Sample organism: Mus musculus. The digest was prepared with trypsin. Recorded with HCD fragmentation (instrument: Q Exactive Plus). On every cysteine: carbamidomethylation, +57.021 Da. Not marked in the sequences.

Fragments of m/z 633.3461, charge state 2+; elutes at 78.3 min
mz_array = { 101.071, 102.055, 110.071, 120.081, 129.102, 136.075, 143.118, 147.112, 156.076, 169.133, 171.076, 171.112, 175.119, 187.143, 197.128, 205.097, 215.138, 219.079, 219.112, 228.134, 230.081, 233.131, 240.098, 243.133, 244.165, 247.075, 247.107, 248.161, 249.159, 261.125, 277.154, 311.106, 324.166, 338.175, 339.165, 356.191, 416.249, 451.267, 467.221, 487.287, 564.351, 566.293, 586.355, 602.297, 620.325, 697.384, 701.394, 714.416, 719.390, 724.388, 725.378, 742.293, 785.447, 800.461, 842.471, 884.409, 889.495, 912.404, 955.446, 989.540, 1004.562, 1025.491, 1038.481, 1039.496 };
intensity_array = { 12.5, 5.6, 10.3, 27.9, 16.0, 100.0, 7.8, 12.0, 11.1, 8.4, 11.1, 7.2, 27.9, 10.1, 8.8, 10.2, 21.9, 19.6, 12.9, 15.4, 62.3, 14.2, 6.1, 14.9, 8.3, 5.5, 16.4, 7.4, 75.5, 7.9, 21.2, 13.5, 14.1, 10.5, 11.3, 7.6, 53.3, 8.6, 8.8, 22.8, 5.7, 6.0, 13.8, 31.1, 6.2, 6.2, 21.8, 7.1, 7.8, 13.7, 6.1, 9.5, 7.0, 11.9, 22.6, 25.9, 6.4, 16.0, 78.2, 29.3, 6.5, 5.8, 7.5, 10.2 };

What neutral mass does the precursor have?
Taking the proton mass 1.00728 off the m/z and then multiplying by 2 gives 1264.678 Da.

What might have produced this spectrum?
YIFGAQVAPATK, confident

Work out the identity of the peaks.
y1 147.112
y2 248.161
y4 416.249
y5 487.287
y6 586.355
y7 714.416
y8 785.447
y9 842.471
y10 989.540
b2 277.154
y1-H2O 129.102
y7-NH3 697.384
a2 249.159
internal GAQV 356.191
immonium Q 101.071
immonium F 120.081
immonium Y 136.075
Probable second peptide in the scan: YM(+15.99)ACCLLYR/2 at m/z 633.28, with y1 175.119, b2 311.106, y3 451.267, y4 564.351, y6 884.409, y7 955.446